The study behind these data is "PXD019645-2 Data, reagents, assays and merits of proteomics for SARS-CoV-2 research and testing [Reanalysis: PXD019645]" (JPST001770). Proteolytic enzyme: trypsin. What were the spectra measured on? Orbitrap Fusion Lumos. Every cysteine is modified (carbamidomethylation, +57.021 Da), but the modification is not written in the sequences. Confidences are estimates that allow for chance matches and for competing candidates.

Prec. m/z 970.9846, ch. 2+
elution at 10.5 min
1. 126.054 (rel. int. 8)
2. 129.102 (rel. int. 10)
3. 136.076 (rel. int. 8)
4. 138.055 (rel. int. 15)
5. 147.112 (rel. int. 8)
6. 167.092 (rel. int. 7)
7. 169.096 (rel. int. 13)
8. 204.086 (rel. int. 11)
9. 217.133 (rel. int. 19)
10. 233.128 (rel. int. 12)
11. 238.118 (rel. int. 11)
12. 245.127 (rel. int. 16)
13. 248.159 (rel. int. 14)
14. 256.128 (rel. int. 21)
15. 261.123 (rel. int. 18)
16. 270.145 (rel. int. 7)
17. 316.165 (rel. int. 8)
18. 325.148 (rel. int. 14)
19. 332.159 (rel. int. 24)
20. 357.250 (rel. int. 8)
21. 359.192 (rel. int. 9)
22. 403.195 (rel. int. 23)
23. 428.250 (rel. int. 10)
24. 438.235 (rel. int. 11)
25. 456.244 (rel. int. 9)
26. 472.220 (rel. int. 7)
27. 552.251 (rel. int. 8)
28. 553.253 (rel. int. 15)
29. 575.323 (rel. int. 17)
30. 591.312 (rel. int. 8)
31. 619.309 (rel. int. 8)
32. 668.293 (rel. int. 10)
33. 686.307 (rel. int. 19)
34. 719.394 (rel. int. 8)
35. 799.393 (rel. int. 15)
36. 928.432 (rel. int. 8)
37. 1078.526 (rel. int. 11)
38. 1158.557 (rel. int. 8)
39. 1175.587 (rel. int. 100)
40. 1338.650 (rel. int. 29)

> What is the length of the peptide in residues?
Residues: 18.

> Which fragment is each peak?
y1	147.11
y2	248.16
y6	719.39
y10	1078.53
y11	1175.59
y12	1338.65
b2	245.13
b3	316.17
b4	403.20
y1-H2O	129.10
y3-H2O	359.19
y11-NH3	1158.56
b5-H2O	472.22
a2	217.13
internal PA	169.10
internal YP-CO	233.13
internal PAS-H2O	238.12
internal PAS	256.13
internal YP	261.12
internal PASSL	456.24
internal PASSLY	619.31
imm Y	136.08

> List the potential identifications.
FPASSLYPSGSQTQIETK - 99%

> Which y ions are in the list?
y1, y2, y6, y10, y11 and y12.

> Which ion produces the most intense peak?
Peak at m/z 1175.587, assigned y11: the last 11 residues (PSGSQTQIETK), charge 1+.